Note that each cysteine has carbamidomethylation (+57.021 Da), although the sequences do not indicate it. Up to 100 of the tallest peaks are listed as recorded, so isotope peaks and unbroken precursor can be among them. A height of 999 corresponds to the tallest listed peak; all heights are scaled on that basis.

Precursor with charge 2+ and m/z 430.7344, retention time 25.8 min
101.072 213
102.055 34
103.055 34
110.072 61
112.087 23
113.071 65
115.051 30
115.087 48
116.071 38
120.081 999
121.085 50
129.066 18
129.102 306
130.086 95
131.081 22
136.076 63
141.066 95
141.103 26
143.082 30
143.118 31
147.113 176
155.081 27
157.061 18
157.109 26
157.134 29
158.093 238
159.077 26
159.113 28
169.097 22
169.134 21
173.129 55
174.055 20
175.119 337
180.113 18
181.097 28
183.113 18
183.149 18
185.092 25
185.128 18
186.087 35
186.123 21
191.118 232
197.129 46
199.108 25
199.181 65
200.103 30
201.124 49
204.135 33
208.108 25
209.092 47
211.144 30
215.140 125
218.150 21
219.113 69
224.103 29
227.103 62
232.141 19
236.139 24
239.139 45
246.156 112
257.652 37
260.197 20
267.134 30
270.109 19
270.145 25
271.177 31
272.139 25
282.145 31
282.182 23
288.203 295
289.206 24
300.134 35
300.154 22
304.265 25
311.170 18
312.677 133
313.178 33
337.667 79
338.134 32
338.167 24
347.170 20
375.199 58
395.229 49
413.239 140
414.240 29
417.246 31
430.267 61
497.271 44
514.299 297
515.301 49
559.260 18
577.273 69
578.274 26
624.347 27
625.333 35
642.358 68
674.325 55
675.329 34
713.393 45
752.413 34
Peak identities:
- immonium F, 120.081
- y1+, 175.119
- y4+, 514.299
- y2+, 288.203
- y1-NH3+, 158.093
- a2+, 191.118
- immonium Q, 101.072
- y5-H2O++, 312.677
- b2+, 219.113
- y5+, 642.358
- int. PE, 227.103
- immonium F isotope, 121.085
- y4+ isotope, 515.301
- int. PE-H2O, 209.092
- y6+, 713.393
- y4-NH3+, 497.271
- y4++, 257.652
- y5-NH3+, 625.333
- immonium E, 102.055
- y5-H2O++ isotope, 313.178
- y2-NH3+, 271.177
- y3+, 417.246
- int. AQ, 200.103
- y5-H2O+, 624.347
- y1-H2O+, 157.109
- int. PE-CO, 199.108
- y2+ isotope, 289.206
- immonium R-NH3, 112.087
- b3+, 347.170
First choice: FAQPEIR, probability 99%
Mods: none | Elemental formula: C39H61N11O11 | Calculated mass: 859.4552 Da | Matched intensity: 53% | Cleavages seen: 6 of 6 | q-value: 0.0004 | Residues the ladder does not order: none

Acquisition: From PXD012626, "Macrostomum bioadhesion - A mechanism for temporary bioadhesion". The sample material stems from Macrostomum lignano. Digestion protease: trypsin. For these measurements the instrument was Q Exactive and fragmentation was done by HCD.